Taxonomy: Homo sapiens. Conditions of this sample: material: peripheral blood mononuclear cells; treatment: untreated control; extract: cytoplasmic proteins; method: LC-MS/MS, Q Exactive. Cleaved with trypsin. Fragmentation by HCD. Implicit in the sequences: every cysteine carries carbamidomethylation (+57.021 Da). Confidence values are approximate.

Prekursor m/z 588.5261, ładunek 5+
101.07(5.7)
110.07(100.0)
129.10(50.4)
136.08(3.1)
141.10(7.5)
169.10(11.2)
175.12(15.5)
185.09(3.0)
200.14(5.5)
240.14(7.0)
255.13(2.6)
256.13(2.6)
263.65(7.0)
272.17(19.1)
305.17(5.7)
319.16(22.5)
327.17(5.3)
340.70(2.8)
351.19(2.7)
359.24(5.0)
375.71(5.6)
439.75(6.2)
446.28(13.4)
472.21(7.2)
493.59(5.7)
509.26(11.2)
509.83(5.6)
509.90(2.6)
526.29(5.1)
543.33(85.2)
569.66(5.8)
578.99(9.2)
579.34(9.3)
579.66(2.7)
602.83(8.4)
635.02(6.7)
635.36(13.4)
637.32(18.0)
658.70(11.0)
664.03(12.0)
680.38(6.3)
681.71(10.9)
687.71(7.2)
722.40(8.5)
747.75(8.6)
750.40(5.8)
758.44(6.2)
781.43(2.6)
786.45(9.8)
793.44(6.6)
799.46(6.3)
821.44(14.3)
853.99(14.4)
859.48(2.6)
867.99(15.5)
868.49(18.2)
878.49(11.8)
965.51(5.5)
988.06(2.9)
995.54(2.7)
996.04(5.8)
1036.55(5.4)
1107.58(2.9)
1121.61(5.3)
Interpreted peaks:
175.12 → y1
359.24 → y3
446.28 → y4
543.33 → y5
272.17 → y5 2+
680.38 → y6
340.70 → y6 2+
781.43 → y7
878.49 → y8
439.75 → y8 2+
965.51 → y9
1036.55 → y10
1107.58 → y11
602.83 → y12 2+
995.54 → y19 2+
664.03 → y19 3+
351.19 → b3
509.26 → b5
255.13 → b5 2+
637.32 → b6
319.16 → b6 2+
750.40 → b7
375.71 → b7 2+
821.44 → b8
799.46 → b15 2+
867.99 → b16 2+
578.99 → b16 3+
635.02 → b18 3+
658.70 → b19 3+
687.71 → b20 3+
526.29 → y5-NH3
859.48 → b16-NH3 2+
1121.61 → b22-NH3 2+
722.40 → a7
793.44 → a8
141.10 → int PA-CO
169.10 → int PA
185.09 → int SP
200.14 → int AK
240.14 → int PAA
256.13 → int ASP
327.17 → int PAAS
101.07 → immonium Q
110.07 → immonium H
635.36 → b18 3+ isotope
868.49 → b16 2+ isotope
996.04 → y19 2+ isotope
Shortlist: {"RGHSAQIAKPIRPGQHPAASPTHPSAIR": "firm, 99%"}
Chemical formula: C127H208N46O35
Share of listed intensity explained: 78%
From protein: Kinesin-1 heavy chain (KIF5B, P33176)
Position in protein: 914-941
Species: Homo sapiens
Measured neutral mass: 2937.594 Da
Residues whose order the peaks leave open: R1-H3, S4-A5, P10-Q15, A26-I27